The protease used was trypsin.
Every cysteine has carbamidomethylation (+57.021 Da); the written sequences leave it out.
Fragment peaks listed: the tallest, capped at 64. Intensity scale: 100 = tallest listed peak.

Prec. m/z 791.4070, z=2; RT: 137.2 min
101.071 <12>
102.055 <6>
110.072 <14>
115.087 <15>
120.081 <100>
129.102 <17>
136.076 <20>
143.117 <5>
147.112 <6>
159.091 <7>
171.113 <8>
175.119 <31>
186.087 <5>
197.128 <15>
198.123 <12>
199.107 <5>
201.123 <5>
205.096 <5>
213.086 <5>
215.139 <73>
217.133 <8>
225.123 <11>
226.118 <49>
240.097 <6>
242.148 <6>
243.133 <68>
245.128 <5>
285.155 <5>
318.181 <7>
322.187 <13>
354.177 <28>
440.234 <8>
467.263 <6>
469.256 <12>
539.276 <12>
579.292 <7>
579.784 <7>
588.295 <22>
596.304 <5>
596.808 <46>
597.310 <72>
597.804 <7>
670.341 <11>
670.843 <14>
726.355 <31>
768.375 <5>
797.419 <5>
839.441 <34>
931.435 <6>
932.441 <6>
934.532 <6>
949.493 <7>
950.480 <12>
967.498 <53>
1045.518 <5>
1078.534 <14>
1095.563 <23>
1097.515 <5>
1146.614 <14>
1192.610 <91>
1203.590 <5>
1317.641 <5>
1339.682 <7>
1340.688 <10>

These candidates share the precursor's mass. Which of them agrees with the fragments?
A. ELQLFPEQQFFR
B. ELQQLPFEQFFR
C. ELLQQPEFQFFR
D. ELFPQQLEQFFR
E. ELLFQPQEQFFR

D = ELFPQQLEQFFR. Matching b and y ions: 7 for A, 8 for B, 7 for C, 13 for D and 8 for E.

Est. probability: 99%
Fragment ions: 120.081 is imm F, 1192.610 is y9, 215.139 is a2, 597.310 is y4, 243.133 is b2, 967.498 is y7, 226.118 is PQ internal, 596.808 is y9++, 839.441 is y6, 175.119 is y1, 726.355 is y5, 354.177 is PQQ internal, 1095.563 is y8, 588.295 is y9-NH3++, 1078.534 is y8-NH3, 670.843 is y10++ 13C, 322.187 is y2, 539.276 is y8-H2O++, 950.480 is y7-NH3, 101.071 is imm Q, 469.256 is y3, 198.123 is PQ-CO internal, 225.123 is b2-H2O, 670.341 is y10++, 1340.688 is y10 13C, 217.133 is FP-CO internal, 949.493 is y7-H2O, 1339.682 is y10, 102.055 is a1, 242.148 is QL internal, 467.263 is PQQL internal, 596.304 is PQQLE internal, 245.128 is FP internal